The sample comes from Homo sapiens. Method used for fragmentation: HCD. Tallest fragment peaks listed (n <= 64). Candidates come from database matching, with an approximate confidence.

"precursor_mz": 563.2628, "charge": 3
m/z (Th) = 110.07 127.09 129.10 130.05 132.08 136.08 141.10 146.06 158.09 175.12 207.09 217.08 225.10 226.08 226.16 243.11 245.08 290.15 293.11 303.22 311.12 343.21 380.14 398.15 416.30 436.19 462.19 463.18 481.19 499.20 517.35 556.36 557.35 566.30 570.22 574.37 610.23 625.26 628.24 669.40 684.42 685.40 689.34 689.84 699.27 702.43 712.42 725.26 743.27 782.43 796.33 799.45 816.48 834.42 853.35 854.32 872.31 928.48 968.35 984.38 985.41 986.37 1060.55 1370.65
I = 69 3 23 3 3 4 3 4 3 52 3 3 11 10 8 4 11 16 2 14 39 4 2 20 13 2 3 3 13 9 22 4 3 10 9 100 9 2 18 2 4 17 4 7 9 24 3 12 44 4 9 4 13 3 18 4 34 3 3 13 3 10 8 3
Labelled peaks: imm(H) at 110.07; a1 at 146.06; y1-NH3 at 158.09; y1 at 175.12; int. HS-H2O at 207.09; int. ED-CO at 217.08; int. HS at 225.10; int. NQ at 243.11; int. ED at 245.08; b2-H2O at 293.11; y2 at 303.22; b2 at 311.12; y6-NH3++ at 343.21; b3-H2O at 380.14; b3 at 398.15; y3 at 416.30; b4-H2O at 481.19; b4 at 499.20; y4 at 517.35; y5-H2O at 556.36; y5-NH3 at 557.35; y5 at 574.37; b5-H2O at 610.23; b5 at 628.24; y6-H2O at 684.42; y6-NH3 at 685.40; y12++ at 689.34; y6 at 702.43; b6-H2O at 725.26; b6 at 743.27; y7-NH3 at 799.45; y7 at 816.48; b7 at 872.31; y8-NH3 at 928.48; b8-H2O at 968.35; b8 at 986.37; y9 at 1060.55
Candidates, best first: {"[+42.0106]-MHSTEDENQGTIKR": "99%"}
Modifications: acetylation on the N-terminus | Explained intensity: 77% | Cleavages seen: 12 of 13 | From protein: Mitogen-activated protein kinase kinase kinase kinase 3 (MAP4K3, Q8IVH8) | Species: Homo sapiens | Order not shown by the fragments: M1-H2